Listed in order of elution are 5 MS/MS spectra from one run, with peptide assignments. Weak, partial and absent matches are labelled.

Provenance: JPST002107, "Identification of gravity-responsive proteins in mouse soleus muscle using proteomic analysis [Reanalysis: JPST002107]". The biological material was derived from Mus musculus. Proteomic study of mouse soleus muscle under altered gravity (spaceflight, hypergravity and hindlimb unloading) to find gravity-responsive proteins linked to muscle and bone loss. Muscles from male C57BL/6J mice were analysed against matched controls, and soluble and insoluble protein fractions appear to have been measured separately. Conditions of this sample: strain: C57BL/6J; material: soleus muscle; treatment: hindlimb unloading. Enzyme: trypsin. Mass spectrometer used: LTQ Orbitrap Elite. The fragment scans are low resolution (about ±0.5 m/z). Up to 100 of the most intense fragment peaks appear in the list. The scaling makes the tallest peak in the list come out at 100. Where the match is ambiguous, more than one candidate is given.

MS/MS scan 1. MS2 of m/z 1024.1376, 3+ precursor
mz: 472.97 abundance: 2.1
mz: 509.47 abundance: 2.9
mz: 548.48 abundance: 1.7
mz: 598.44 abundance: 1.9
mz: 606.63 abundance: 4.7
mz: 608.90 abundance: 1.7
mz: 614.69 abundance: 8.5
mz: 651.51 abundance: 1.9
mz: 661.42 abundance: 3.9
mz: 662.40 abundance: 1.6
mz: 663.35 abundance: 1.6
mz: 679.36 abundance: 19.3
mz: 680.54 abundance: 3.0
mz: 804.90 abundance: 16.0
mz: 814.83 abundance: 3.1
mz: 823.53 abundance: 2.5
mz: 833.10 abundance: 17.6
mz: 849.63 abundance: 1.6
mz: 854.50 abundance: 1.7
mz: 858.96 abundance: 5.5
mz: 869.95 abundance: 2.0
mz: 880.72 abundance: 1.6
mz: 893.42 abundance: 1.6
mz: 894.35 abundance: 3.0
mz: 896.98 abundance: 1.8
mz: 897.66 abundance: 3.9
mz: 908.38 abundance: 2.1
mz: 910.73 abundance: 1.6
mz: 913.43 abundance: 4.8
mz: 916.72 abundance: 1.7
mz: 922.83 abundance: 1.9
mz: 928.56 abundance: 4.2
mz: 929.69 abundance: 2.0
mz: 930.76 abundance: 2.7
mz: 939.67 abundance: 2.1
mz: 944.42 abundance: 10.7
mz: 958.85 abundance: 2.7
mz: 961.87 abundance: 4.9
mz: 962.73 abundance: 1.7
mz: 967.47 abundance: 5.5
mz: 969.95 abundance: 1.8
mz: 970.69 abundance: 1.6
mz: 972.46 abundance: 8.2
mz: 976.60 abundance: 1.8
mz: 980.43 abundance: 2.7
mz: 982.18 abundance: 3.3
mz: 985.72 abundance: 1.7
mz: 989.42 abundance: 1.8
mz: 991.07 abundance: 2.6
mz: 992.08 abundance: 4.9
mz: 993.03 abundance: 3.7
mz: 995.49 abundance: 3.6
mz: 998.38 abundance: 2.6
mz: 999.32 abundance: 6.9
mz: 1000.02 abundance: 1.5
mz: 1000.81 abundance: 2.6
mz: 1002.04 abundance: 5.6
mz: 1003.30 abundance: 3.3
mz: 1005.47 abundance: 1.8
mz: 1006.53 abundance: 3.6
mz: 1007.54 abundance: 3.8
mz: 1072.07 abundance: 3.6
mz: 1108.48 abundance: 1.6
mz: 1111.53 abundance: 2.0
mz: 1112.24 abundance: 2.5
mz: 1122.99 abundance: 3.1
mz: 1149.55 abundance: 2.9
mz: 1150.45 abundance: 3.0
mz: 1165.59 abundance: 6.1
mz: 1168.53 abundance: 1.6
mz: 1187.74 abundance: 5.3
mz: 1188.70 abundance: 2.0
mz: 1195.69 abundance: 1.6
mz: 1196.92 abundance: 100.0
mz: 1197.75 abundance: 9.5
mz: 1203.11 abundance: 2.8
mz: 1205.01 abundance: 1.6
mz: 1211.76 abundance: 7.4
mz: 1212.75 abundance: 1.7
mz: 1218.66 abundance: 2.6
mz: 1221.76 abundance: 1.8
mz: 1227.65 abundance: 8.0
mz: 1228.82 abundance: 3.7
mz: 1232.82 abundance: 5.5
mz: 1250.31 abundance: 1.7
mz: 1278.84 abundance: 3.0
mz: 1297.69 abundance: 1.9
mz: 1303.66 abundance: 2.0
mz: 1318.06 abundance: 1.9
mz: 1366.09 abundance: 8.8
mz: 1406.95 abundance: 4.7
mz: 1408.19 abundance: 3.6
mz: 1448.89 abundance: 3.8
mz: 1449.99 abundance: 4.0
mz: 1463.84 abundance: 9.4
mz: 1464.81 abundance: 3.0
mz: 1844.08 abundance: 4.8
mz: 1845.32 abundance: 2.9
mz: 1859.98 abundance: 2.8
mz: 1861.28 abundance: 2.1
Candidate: GLP[Oxidation]GPP[Oxidation]GAP[Oxidation]GPQGFQGPP[Oxidation]GEPGEP[Oxidation]GGSGPMGPR
ID confidence: 25%
Alternatives: GLP[Oxidation]GPP[Oxidation]GAP[Oxidation]GPQGFQGPPGEP[Oxidation]GEP[Oxidation]GGSGPMGPR - 10%
Localization is not certain.
Interpreted peaks for the leading candidate:
| m/z | ion |
|---|---|
| 606.63 | y13(2+) |
| 614.69 | y6 |
| 661.42 | b8-18 |
| 662.40 | b8-18 isotope |
| 679.36 | b8 |
| 680.54 | b8 isotope |
| 833.10 | y18(2+) |
| 930.76 | b20(2+) |
| 1196.92 | y25(2+) |
| 1211.76 | y13 |
| 1212.75 | y13 isotope |
| 1278.84 | b14 |
| 1366.09 | y29(2+) |
| 1406.95 | b15 |
| 1448.89 | b32(2+) |
| 1463.84 | b16 |
| 1464.81 | b16 isotope |
| 1859.98 | b20 |

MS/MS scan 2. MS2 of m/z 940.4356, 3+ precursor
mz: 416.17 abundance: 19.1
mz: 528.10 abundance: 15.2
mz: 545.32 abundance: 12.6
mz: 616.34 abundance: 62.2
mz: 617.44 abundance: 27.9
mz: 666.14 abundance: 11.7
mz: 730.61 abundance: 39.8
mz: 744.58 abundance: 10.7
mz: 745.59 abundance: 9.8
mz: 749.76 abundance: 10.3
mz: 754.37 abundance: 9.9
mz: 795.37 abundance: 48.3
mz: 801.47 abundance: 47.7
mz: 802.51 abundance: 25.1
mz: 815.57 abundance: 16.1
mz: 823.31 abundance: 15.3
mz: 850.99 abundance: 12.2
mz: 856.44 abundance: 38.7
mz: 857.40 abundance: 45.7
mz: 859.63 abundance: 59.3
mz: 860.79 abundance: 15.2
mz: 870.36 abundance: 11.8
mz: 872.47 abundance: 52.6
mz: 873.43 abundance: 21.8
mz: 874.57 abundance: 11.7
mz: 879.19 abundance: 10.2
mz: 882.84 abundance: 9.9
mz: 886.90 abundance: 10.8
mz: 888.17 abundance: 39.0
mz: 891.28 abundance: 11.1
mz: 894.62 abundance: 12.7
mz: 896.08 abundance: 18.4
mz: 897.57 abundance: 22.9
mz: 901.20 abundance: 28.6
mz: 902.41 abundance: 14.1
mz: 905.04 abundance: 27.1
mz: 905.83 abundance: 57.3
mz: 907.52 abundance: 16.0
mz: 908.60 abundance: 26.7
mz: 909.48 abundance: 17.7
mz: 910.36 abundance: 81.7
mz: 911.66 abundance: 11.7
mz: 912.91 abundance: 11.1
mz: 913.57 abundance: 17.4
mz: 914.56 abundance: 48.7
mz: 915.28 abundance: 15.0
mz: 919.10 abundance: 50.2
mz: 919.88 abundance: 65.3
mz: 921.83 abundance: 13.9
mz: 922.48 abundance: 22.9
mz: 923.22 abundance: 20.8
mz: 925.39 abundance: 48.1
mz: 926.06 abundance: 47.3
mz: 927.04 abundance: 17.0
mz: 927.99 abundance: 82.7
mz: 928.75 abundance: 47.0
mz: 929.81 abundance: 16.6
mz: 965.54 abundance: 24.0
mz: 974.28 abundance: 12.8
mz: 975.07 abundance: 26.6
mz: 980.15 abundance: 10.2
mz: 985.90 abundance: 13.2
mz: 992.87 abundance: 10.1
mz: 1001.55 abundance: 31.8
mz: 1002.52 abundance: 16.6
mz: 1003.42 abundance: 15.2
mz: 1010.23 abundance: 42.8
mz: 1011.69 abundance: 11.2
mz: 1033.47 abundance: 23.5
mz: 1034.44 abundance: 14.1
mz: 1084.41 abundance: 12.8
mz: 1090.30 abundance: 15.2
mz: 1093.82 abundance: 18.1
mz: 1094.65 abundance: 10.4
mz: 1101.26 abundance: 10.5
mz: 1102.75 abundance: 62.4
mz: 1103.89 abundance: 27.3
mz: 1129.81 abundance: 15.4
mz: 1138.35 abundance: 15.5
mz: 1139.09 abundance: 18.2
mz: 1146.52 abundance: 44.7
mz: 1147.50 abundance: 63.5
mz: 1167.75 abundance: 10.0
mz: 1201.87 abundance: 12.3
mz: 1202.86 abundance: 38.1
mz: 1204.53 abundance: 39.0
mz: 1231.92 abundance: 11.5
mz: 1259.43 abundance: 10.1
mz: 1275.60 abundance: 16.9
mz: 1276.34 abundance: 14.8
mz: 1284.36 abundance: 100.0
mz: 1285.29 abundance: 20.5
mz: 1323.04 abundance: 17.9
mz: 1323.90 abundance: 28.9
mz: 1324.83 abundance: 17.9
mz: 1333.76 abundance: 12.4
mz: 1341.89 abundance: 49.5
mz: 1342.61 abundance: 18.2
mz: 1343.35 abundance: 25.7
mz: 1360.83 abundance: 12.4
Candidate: HDC[Carbamidomethyl]DLLREQYEEETEAK[Carbamidomethyl]AELQR
ID confidence: 65%
Alternatives: HDC[Carbamidomethyl]DLLREQYEEETEAKAE[Carbamidomethyl]LQR - 5%
Localization is not certain.
Interpreted peaks for the leading candidate:
| m/z | ion |
|---|---|
| 416.17 | y3 |
| 528.10 | b4 |
| 545.32 | y4 |
| 616.34 | y5 |
| 617.44 | y5 isotope |
| 730.61 | b11(2+) |
| 754.37 | b6 |
| 801.47 | y6 |
| 802.51 | y6 isotope |
| 856.44 | y20(3+) |
| 859.63 | b13(2+) |
| 872.47 | y7 |
| 873.43 | y7 isotope |
| 910.36 | b7 or b14(2+) |
| 1001.55 | y8 |
| 1002.52 | y8 isotope |
| 1010.23 | b16(2+) |
| 1033.47 | y16(2+) |
| 1090.30 | y17(2+) |
| 1102.75 | b17(2+) or y9 |
| 1146.52 | y18(2+) |
| 1202.86 | b19(2+) |
| 1204.53 | y19(2+) |
| 1284.36 | y20(2+) |
| 1323.04 | b21(2+) |
| 1341.89 | y21(2+) |

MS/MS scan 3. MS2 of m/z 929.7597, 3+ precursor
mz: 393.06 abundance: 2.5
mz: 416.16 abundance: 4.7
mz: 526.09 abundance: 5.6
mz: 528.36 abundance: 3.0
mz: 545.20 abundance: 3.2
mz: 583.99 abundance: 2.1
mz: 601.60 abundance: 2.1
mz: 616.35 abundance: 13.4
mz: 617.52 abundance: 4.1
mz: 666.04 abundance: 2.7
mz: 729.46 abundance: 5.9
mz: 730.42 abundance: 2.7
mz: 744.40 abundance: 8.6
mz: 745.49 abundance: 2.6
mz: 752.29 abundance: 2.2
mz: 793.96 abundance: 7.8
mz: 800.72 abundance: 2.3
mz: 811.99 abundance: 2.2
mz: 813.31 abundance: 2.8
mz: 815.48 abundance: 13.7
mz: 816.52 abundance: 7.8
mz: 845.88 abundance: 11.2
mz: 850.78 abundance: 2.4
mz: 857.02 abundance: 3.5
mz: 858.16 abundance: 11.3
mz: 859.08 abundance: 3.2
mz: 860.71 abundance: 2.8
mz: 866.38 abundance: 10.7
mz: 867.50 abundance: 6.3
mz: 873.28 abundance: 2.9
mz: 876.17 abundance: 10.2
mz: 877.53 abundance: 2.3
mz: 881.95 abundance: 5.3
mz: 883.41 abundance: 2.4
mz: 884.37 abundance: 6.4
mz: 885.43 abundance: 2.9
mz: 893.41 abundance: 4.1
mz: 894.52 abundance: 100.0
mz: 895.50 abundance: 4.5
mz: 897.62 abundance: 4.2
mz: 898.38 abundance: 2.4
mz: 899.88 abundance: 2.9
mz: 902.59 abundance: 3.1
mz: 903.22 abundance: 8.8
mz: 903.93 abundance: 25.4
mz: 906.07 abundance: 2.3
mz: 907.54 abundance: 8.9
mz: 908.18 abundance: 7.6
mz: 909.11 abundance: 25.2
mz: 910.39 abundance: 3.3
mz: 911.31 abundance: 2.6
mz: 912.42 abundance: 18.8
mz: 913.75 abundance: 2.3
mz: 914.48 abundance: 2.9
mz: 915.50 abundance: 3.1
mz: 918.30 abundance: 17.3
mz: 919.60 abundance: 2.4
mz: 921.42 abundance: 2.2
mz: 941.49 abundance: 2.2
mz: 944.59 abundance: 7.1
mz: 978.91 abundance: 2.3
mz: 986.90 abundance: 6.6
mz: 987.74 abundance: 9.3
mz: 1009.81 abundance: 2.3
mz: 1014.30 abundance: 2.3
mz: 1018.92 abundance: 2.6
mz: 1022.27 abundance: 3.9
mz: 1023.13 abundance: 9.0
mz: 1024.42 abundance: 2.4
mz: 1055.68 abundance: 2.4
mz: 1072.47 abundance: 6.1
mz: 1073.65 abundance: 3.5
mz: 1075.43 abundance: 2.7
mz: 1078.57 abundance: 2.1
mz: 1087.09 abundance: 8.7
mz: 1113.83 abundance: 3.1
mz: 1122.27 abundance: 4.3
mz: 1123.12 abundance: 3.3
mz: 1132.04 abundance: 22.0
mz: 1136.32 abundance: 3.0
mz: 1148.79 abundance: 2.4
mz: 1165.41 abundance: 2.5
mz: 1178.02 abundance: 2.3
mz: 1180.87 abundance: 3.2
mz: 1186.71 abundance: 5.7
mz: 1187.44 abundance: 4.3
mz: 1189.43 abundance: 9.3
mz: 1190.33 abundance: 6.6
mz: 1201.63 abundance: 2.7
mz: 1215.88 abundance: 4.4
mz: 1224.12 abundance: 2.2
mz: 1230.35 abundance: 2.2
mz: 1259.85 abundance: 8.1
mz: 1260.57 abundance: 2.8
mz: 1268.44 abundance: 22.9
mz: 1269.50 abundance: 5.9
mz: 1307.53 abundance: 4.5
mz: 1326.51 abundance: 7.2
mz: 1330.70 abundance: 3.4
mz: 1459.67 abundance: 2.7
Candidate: HDC[Carbamidomethyl]DLLREQYEE[Dehydrated]EQESKAELQR
ID confidence: 30%
Alternatives: HDC[Carbamidomethyl]DLLREQYEEE[Dehydrated]QESKAELQR - 30%; HDC[Carbamidomethyl]DLLREQYEEEQES[Dehydrated]KAELQR - 15%; HDC[Carbamidomethyl]DLLREQYEEEQE[Dehydrated]SKAELQR - 10%
Localization is not certain.
Interpreted peaks for the leading candidate:
| m/z | ion |
|---|---|
| 616.35 | y5 |
| 617.52 | y5 isotope |
| 744.40 | y6 |
| 745.49 | y6 isotope |
| 845.88 | y20(3+) |
| 910.39 | b7 |
| 1268.44 | y20(2+) |
| 1330.70 | b10 |
| 1459.67 | b11 |

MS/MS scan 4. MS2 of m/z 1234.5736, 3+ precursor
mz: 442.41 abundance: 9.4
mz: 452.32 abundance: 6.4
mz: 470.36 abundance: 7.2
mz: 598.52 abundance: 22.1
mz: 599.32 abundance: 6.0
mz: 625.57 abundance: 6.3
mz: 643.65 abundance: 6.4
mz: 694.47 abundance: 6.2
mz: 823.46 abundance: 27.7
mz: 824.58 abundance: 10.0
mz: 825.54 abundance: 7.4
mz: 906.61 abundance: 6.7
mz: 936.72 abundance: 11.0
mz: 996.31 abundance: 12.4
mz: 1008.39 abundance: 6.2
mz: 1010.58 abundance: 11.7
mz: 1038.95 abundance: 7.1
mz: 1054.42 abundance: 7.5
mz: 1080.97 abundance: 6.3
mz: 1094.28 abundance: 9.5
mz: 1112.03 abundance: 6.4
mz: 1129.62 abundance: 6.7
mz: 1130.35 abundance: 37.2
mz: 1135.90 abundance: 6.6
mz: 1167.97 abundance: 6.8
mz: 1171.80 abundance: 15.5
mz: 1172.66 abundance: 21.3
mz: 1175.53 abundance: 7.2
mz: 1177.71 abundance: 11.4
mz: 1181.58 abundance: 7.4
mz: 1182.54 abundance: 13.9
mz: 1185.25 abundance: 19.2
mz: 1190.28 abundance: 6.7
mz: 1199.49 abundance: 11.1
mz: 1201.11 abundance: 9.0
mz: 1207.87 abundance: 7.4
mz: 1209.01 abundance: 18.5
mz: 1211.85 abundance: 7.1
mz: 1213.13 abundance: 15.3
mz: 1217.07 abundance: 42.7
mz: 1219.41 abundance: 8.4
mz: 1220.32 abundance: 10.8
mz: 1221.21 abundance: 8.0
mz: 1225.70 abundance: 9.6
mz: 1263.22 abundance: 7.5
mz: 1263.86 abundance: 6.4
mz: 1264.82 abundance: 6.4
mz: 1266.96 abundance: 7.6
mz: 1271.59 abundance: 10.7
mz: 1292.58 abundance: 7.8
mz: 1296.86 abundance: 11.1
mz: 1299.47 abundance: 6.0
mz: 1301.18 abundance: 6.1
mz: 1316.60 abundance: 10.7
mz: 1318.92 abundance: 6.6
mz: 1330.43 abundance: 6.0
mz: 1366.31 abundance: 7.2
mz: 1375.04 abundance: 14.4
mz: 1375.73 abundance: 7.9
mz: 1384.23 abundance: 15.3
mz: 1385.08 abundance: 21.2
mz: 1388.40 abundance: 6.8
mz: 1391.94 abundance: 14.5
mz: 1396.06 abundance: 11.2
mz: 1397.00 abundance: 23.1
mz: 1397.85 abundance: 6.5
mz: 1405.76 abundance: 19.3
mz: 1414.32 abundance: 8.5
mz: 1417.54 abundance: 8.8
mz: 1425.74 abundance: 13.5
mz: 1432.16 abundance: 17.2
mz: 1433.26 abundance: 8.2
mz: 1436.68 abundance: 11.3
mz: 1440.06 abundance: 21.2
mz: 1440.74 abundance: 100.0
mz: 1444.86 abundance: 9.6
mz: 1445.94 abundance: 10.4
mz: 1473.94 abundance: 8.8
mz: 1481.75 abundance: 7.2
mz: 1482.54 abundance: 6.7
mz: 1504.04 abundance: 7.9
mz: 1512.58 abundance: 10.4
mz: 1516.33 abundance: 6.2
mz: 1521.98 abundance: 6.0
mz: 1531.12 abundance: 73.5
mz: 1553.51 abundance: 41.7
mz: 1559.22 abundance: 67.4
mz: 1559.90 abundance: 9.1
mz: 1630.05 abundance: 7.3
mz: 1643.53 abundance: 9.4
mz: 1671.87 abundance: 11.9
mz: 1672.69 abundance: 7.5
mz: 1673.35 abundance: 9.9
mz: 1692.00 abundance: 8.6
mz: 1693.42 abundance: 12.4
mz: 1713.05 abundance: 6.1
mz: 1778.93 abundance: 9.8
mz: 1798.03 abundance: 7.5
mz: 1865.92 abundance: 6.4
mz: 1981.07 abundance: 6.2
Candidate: TGDSGPAGPP[Oxidation]GP[Oxidation]PGPP[Oxidation]GPP[Oxidation]GPPSGGYDFSFLPQPPQEK
ID confidence: 15%
Alternatives: TGDSGPAGP[Oxidation]P[Oxidation]GPPGPP[Oxidation]GPP[Oxidation]GPPSGGYDFSFLPQPPQEK - 5%; TGDSGPAGPP[Oxidation]GP[Oxidation]P[Oxidation]GPPGPP[Oxidation]GPPSGGYDFSFLPQPPQEK - 5%
Localization is not certain.
Interpreted peaks for the leading candidate:
| m/z | ion |
|---|---|
| 598.52 | y5 |
| 599.32 | y5 isotope |
| 823.46 | y7 |
| 824.58 | y7 isotope |
| 936.72 | y8 |
| 1080.97 | y20(2+) |
| 1129.62 | y21(2+) |
| 1177.71 | b14 |
| 1263.22 | y24(2+) |
| 1301.18 | b29-18(2+) |
| 1397.00 | y27(2+) |
| 1440.06 | b31(2+) |
| 1444.86 | b17 |
| 1445.94 | b17 isotope |
| 1481.75 | y29(2+) |
| 1559.22 | y31(2+) |

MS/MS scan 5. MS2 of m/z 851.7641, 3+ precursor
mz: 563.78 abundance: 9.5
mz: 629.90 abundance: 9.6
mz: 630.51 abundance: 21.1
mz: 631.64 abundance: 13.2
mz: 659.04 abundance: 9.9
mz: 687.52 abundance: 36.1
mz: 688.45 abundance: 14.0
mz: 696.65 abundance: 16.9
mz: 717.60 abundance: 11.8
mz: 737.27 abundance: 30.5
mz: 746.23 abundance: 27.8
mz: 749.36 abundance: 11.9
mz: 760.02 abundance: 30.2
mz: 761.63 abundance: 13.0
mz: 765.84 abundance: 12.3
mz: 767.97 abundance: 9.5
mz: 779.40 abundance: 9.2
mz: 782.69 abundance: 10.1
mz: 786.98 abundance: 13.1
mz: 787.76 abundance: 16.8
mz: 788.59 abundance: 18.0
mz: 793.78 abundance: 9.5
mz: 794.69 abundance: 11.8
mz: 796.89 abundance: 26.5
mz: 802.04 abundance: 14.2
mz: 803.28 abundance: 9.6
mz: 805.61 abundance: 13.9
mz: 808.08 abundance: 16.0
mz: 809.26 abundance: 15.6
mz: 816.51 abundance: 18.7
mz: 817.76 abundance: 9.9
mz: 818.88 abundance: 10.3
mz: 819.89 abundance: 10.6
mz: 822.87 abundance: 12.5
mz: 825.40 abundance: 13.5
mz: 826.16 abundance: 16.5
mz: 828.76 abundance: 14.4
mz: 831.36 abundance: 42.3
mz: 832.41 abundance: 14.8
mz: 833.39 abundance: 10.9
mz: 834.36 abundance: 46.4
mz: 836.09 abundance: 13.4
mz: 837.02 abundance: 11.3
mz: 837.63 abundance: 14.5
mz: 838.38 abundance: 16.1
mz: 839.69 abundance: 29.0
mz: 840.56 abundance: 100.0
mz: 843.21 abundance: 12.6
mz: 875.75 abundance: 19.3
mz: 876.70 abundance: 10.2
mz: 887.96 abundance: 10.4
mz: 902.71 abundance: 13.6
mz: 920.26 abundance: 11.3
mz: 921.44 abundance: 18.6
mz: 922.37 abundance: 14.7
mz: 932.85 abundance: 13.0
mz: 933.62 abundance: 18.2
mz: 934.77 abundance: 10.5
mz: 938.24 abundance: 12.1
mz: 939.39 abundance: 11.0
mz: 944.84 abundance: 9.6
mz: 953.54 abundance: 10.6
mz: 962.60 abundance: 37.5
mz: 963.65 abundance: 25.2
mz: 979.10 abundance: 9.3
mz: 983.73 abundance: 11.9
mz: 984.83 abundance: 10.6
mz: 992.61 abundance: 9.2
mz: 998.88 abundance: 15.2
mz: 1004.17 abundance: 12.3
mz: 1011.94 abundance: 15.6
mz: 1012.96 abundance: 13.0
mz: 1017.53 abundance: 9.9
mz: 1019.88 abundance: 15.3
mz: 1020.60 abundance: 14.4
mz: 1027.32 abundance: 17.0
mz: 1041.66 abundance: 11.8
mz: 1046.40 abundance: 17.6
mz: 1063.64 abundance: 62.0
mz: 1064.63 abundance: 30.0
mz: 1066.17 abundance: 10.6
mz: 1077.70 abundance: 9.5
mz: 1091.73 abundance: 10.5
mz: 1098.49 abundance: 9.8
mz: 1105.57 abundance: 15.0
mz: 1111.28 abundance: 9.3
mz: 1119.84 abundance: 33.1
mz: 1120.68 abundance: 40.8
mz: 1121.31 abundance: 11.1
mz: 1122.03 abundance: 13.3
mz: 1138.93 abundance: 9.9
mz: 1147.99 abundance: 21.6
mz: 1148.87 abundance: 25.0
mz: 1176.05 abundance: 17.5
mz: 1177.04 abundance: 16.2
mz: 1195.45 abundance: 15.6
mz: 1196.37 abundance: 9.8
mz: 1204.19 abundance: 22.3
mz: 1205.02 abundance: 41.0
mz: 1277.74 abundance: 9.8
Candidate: EK[Carbamidomethyl]SEFKLELDDVTSNMEQIIK
ID confidence: 25%
Alternatives: E[Carbamidomethyl]KSEFKLELDDVTSNMEQIIK - 15%; EKSE[Carbamidomethyl]FKLELDDVTSNMEQIIK - 10%; [Carbamidomethyl]-EKSEFKLELDDVTSNMEQIIK - 10%
Localization is not certain.
Interpreted peaks for the leading candidate:
| m/z | ion |
|---|---|
| 630.51 | y5 |
| 687.52 | b11-18(2+) |
| 746.23 | b12(2+) |
| 761.63 | y6 |
| 962.60 | y8 |
| 963.65 | y8 isotope |
| 1027.32 | b17(2+) |
| 1063.64 | y9 |
| 1064.63 | y9 isotope |
| 1277.74 | y11 |